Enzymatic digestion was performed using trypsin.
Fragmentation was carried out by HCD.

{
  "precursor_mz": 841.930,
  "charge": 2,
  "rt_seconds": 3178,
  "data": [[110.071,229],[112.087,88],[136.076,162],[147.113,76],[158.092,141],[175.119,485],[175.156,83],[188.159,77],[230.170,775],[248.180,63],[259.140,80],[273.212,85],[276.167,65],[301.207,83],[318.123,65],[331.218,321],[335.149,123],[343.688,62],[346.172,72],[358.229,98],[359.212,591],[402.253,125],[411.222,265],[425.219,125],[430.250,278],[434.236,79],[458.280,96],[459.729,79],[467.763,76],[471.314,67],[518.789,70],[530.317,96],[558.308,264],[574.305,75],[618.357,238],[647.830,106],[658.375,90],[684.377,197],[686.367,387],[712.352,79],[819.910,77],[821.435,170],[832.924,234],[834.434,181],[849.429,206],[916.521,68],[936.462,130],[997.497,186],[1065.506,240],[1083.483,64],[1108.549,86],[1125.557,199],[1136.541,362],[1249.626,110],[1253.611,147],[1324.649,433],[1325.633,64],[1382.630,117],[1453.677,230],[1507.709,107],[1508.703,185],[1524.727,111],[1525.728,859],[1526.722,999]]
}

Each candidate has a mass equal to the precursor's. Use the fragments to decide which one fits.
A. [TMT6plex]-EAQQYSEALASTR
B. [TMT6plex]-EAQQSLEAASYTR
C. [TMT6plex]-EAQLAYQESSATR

Selected: A, [TMT6plex]-EAQQYSEALASTR.

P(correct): 99%
Peaks accounted for: imm. R-NH3 = 112.09 | imm. Y = 136.08 | y1-NH3+ = 158.09 | y1+ = 175.12 | whole tag = 230.17 | y2-NH3+ = 259.14 | y2+ = 276.17 | a1+ = 331.22 | y3-NH3+ = 346.17 | b1+ = 359.21 | a2+ = 402.25 | b2+ = 430.25 | y4+ = 434.24 | a3+ = 530.32 | b3+ = 558.31 | y6+ = 618.36 | a4+ = 658.38 | b4+ = 686.37 | a5+ = 821.44 | precursor-H2O++ = 832.92 | y8+ = 834.43 | b5+ = 849.43 | b6+ = 936.46 | y9+ = 997.50 | b7+ = 1065.51 | a8+ = 1108.55 | y10+ = 1125.56 | b8+ = 1136.54 | b9+ = 1249.63 | y11+ = 1253.61 | y12+ = 1324.65